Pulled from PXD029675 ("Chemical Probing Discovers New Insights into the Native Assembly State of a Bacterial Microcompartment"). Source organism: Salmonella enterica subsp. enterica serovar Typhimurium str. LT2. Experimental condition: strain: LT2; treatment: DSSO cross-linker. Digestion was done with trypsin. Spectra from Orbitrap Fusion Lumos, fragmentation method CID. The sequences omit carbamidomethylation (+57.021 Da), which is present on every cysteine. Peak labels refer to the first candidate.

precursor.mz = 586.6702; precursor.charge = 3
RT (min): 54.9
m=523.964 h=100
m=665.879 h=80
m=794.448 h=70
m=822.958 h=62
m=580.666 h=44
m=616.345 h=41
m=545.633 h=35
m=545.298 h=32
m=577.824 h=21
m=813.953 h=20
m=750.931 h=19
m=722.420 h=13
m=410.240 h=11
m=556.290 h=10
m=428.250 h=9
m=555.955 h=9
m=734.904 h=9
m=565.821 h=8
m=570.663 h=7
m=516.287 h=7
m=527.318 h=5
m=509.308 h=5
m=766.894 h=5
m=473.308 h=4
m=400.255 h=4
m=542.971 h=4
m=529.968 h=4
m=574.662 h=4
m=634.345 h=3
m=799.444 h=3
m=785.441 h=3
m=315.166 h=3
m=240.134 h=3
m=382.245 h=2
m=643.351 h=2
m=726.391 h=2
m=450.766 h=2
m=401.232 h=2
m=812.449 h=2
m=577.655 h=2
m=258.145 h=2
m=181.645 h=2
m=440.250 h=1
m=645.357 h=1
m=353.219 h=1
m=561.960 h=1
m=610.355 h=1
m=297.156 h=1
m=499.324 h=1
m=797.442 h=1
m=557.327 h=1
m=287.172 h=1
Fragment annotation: 473.308 is y5 | 645.357 is y7 | 401.232 is y8++ | 450.766 is y9++ | 516.287 is y10++ | 565.821 is y11++ | 616.345 is y12++ | 665.879 is y13++ | 722.420 is y14++ | 750.931 is y15++ | 794.448 is y16++ | 529.968 is y16+++ | 822.958 is y17++ | 258.145 is b3 | 315.166 is b4 | 428.250 is b5 | 527.318 is b6 | 557.327 is b11++ | 643.351 is b13++ | 785.441 is y16-H2O++ | 813.953 is y17-H2O++ | 240.134 is b3-H2O | 297.156 is b4-H2O | 410.240 is b5-H2O | 509.308 is b6-H2O | 610.355 is b7-H2O | 634.345 is b13-H2O++ | 797.442 is b17-H2O++ | 287.172 is a4 | 400.255 is a5 | 499.324 is a6 | 580.666 is prec-H2O+++
Possible identities: {"IGSGLVTVMVRGDVGAVK": "99%"}
Formula: C76H136N22O23S
Calculated monoisotopic mass: 1756.9869 Da
Error: +1.0 ppm
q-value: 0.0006
Neutral mass: 1756.989 Da
Residues whose order the peaks leave open: G12-D13, V14-K18